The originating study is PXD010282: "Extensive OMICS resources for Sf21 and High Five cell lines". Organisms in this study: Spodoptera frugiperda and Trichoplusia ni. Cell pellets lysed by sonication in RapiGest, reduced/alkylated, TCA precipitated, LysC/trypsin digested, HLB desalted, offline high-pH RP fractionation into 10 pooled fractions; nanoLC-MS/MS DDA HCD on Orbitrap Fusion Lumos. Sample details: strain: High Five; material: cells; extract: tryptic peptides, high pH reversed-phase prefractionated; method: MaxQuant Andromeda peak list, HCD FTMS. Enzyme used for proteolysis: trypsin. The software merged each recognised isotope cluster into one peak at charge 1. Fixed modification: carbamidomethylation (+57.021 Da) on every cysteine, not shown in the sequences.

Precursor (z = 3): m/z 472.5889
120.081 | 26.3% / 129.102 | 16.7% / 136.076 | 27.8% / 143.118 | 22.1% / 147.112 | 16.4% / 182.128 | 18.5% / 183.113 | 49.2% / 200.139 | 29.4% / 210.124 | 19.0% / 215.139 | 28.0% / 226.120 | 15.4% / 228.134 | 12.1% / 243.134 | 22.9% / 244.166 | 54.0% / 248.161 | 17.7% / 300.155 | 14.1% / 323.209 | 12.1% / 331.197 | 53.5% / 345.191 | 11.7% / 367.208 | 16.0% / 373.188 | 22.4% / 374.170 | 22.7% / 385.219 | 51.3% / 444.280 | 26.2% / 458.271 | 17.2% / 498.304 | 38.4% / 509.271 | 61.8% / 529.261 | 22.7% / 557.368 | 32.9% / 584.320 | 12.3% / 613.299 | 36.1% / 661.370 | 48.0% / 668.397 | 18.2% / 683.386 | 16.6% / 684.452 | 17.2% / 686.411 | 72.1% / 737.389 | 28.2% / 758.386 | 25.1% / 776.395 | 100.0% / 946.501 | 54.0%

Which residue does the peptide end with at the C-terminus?
That is lysine (K).

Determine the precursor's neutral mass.
1414.745 Da; that is (m/z − 1.00728) times 3.

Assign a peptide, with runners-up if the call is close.
QVLEGLDYLHTK [99%]

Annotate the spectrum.
776.395 (y6), 509.271 (b5-H2O), 946.501 (y8), 385.219 (y3), 661.370 (y5), 498.304 (y4), 200.139 (a2), 737.389 (b7-H2O), 215.139 (int. LE-CO), 136.076 (imm Y), 758.386 (y6-H2O), 243.134 (int. LE), 210.124 (b2-H2O), 248.161 (y2), 129.102 (y1-H2O), 147.112 (y1), 367.208 (y3-H2O), 300.155 (int. LEG), 228.134 (b2), 323.209 (b3-H2O)

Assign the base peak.
m/z 776.395 represents y6, namely the last 6 residues (DYLHTK), charge 1+.

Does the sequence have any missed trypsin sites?
Zero missed sites.